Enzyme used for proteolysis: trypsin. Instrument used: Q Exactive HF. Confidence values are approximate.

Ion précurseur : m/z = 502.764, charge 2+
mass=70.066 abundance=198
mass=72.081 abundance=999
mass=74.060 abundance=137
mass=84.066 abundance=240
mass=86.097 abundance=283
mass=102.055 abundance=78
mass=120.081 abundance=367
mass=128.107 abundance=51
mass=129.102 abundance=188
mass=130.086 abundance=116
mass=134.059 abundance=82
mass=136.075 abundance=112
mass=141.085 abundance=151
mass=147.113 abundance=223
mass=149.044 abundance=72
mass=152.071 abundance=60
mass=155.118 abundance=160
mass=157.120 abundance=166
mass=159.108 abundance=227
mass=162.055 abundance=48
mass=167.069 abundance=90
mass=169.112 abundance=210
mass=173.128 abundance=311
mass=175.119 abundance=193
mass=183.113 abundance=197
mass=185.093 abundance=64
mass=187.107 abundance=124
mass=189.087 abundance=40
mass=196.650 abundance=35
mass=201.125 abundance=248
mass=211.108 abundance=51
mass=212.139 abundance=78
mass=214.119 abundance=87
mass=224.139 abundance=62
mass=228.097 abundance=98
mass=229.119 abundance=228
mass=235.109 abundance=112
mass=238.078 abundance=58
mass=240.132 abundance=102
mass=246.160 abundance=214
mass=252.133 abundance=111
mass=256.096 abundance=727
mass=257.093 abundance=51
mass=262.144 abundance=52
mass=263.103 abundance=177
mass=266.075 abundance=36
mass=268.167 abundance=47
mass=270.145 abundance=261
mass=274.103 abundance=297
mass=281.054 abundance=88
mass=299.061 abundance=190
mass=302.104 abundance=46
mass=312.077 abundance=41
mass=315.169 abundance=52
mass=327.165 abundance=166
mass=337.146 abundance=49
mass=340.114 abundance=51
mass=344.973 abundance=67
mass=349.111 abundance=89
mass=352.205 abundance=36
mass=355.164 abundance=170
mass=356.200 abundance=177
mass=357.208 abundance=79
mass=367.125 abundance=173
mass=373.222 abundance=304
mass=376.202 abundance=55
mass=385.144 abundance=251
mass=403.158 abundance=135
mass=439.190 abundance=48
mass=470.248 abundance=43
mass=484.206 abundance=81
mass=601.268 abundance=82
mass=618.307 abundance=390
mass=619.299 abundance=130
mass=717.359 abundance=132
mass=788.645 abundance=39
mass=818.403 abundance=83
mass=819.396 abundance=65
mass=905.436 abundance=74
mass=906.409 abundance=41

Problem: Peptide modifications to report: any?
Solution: Negative.

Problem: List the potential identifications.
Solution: VSTVNMPTR, 0.99

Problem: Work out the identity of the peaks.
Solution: y_1 175.119; y_3 373.222; y_5 618.307; y_6 717.359; y_7 818.403; y_8 905.436; b_2 187.107; y_5-17 601.268; b_3-18 270.145; imm(P) 70.066; imm(V) 72.081; imm(T) 74.060

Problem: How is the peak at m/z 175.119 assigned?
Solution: The m/z 175.119 peak is y_1, meaning the last residue (R), charge 1+.

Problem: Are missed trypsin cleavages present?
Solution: No site was missed.